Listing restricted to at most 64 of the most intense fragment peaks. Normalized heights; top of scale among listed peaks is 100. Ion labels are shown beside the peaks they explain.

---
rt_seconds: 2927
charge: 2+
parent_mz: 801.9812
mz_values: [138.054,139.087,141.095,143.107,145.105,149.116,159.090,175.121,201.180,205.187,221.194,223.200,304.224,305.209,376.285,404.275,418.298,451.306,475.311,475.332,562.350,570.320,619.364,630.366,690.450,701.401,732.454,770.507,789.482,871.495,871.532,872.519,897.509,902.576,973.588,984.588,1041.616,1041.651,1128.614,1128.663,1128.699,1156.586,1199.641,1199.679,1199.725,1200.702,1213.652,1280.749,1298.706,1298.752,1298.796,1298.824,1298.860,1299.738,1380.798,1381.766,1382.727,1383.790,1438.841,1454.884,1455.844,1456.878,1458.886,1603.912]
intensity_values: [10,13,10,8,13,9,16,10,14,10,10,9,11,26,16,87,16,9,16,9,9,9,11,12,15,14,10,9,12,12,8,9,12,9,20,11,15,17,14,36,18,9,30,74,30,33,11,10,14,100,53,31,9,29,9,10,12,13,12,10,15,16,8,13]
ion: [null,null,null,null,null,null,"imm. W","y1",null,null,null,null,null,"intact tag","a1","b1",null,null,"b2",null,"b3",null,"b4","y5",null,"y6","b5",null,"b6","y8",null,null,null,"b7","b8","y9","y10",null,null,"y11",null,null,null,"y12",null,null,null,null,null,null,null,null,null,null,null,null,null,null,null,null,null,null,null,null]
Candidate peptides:
* (itraq8)-VASGLGLAWIVGR 99%
Mods: an iTRAQ 8-plex tag on the N-terminus
Explained intensity: 36%
Bond coverage: 9 of 12
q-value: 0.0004
From protein: Microsomal glutathione S-transferase 3 (MGST3, A0ABI7W1S3)
Taxon: Felis catus
Order not shown by the fragments: W9-G12

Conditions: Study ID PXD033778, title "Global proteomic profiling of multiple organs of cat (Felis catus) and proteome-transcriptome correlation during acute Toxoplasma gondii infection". Organism(s): Felis catus. Conditions of this sample: time: 7 days post-infection. Cleaved with trypsin. Analysis was carried out on TripleTOF 5600.